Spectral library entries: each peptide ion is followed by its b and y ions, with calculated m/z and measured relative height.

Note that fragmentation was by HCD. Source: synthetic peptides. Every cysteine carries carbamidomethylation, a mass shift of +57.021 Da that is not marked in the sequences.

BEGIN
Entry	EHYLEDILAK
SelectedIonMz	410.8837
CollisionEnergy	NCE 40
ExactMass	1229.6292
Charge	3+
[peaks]
147.113 (98) y1,
218.150 (66) y2,
267.109 (100) b2,
331.234 (37) y3,
430.172 (88) b3,
444.318 (5) y4,
543.256 (6) b4,
559.345 (6) y5,
787.326 (2) b6
END

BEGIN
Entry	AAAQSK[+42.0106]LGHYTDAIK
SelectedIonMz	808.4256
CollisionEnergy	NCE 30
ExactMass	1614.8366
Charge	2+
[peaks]
143.081 (31) b2,
147.113 (47) y1,
214.119 (19) b3,
260.197 (18) y2,
331.234 (27) y3,
342.177 (12) b4,
429.209 (9) b5,
446.261 (13) y4,
535.275 (2) b10^2,
547.309 (19) y5,
594.325 (8) y10^2,
599.315 (14) b6,
637.841 (25) y11^2,
643.312 (23) b12^2,
678.831 (10) b13^2,
701.870 (23) y12^2,
710.372 (32) y6,
712.399 (8) b7,
737.388 (59) y13^2,
769.420 (2) b8,
772.907 (17) y14^2,
847.431 (28) y7,
904.452 (100) y8,
906.479 (15) b9,
1017.536 (73) y9,
1069.542 (12) b10,
1187.642 (28) y10,
1274.674 (65) y11,
1285.617 (19) b12,
1356.654 (30) b13,
1402.733 (6) y12,
1469.738 (20) b14,
1473.770 (3) y13
END

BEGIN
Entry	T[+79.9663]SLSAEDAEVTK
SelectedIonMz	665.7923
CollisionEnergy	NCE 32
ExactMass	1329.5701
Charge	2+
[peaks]
147.113 (8) y1,
248.160 (16) y2,
269.053 (1) b2,
347.229 (9) y3,
382.137 (5) b3,
476.271 (4) y4,
547.309 (10) y5,
662.336 (11) y6,
791.378 (16) y7,
862.415 (26) y8,
949.447 (100) y9,
1062.531 (7) y10,
1149.563 (13) y11
END

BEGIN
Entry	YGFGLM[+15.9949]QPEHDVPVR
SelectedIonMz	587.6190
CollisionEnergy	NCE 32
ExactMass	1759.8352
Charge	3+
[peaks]
175.119 (19) y1,
221.092 (53) b2,
274.187 (1) y2,
361.701 (16) y6^2,
368.160 (6) b3,
371.240 (57) y3,
425.182 (4) b4,
426.222 (2) y7^2,
470.309 (53) y4,
474.749 (36) y8^2,
538.266 (1) b5,
538.778 (5) y9^2,
585.336 (25) y5,
612.296 (52) y10^2,
668.838 (22) y11^2,
685.301 (1) b6,
697.348 (100) y12^2,
722.394 (21) y6,
770.882 (29) y13^2,
799.393 (50) y14^2,
851.437 (7) y7,
948.490 (100) y8,
1076.548 (16) y9,
1223.584 (5) y10
END

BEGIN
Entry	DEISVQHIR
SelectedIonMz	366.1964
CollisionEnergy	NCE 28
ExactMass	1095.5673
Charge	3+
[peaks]
175.119 (19) y1,
213.135 (3) y3^2,
245.077 (41) b2,
277.164 (12) y4^2,
288.203 (18) y2,
326.698 (27) y5^2,
370.214 (100) y6^2,
425.262 (43) y3,
426.756 (35) y7^2,
553.320 (70) y4,
652.389 (26) y5,
739.421 (49) y6
END

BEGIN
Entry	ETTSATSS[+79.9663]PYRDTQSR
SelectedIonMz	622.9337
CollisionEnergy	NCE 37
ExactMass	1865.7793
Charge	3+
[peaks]
175.119 (66) y1,
231.098 (29) b2,
262.151 (4) y2,
491.257 (42) y4,
511.754 (100) y8^2,
606.284 (13) y5,
638.770 (5) y10^2,
689.293 (19) y11^2,
724.812 (13) y12^2,
818.852 (6) y14^2
END

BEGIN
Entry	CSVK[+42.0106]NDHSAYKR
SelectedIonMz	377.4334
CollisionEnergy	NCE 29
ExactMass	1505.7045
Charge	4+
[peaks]
175.119 (54) y1,
248.070 (17) b2,
254.473 (5) y6^3,
292.816 (5) y7^3,
303.214 (17) y2,
312.677 (19) y5^2,
347.138 (5) b3,
381.206 (46) y6^2,
387.532 (29) y9^3,
420.555 (8) y10^3,
438.720 (20) y7^2,
466.277 (23) y3,
495.741 (57) y8^2,
537.314 (24) y4,
580.794 (100) y9^2,
624.346 (68) y5,
630.328 (6) y10^2,
761.405 (13) y6
END

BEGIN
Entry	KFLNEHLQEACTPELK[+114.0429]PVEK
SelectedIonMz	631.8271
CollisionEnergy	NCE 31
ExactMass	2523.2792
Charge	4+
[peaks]
147.113 (14) y1,
276.155 (11) y2,
375.224 (3) y3,
385.203 (5) b6^2,
441.745 (3) b7^2,
472.277 (86) y4,
505.775 (17) b8^2,
527.301 (73) y8^2,
570.296 (38) b9^2,
605.814 (62) b10^2,
632.340 (100) b5,
685.830 (25) b11^2,
714.414 (35) y5,
736.354 (28) b12^2,
769.399 (14) b6,
827.499 (32) y6,
849.401 (12) b14^2,
882.483 (11) b7,
905.943 (6) b15^2,
956.541 (19) y7,
1010.542 (8) b8,
1011.502 (8) y16^2,
1053.594 (52) y8,
1139.584 (5) b9,
1210.621 (11) b10,
1471.700 (5) b12
END

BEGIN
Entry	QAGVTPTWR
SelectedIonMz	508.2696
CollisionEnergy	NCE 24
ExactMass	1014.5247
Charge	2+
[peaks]
175.119 (3) y1,
200.103 (14) b2,
257.124 (3) b3,
280.153 (9) y4^2,
330.677 (14) y5^2,
356.193 (6) b4,
559.299 (100) y4,
660.346 (86) y5,
759.415 (6) y6,
816.436 (54) y7,
887.473 (9) y8
END

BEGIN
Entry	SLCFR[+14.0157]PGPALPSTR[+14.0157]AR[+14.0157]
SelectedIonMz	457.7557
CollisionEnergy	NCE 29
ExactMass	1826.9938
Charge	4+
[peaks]
201.123 (5) b2,
358.214 (4) y6^2,
440.933 (2) y12^3,
450.275 (1) y8^2,
489.956 (21) y13^3,
498.801 (1) y9^2,
527.312 (2) y10^2,
543.300 (100) y14^3,
575.838 (8) y11^2,
580.995 (4) y15^3,
715.421 (2) y6
END

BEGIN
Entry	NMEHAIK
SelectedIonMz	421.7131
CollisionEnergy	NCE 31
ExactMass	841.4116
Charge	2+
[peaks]
147.113 (54) y1,
246.091 (18) b2,
260.197 (11) y2,
331.234 (30) y3,
364.692 (34) y6^2,
375.133 (5) b3,
468.293 (49) y4,
512.192 (8) b4,
583.229 (37) b5,
597.336 (100) y5,
696.313 (10) b6,
728.376 (38) y6
END

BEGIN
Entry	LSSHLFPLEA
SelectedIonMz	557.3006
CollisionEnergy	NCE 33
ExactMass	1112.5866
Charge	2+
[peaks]
201.123 (10) b2,
219.098 (17) y2,
332.182 (3) y3,
343.187 (8) b6^2,
391.713 (40) b7^2,
425.214 (21) b4,
429.234 (19) y4,
448.255 (3) b8^2,
512.777 (3) b9^2,
538.298 (41) b5,
576.303 (2) y5,
685.367 (100) b6,
782.420 (19) b7,
895.504 (44) b8,
1024.546 (6) b9
END

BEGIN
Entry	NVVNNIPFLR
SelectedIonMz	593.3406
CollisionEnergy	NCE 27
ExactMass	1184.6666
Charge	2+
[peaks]
175.119 (5) y1,
214.119 (64) b2,
288.203 (2) y2,
313.187 (20) b3,
427.230 (3) b4,
435.271 (3) y3,
486.785 (5) y8^2,
532.324 (87) y4,
541.273 (5) b5,
645.408 (14) y5,
654.357 (10) b6,
759.451 (21) y6,
873.494 (79) y7,
972.562 (100) y8
END

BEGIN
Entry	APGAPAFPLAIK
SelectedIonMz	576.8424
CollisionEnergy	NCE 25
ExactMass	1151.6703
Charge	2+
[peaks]
147.113 (3) y1,
169.097 (7) b2,
226.119 (21) b3,
260.197 (2) y2,
297.156 (57) b4,
331.234 (1) y3,
394.208 (1) b5,
428.768 (18) y8^2,
464.287 (2) y9^2,
465.246 (1) b6,
541.324 (39) y11^2,
612.314 (2) b7,
688.439 (3) y6,
759.476 (3) y7,
822.451 (1) b9,
856.529 (100) y8,
893.488 (3) b10,
927.566 (2) y9,
984.588 (19) y10,
1006.572 (2) b11
END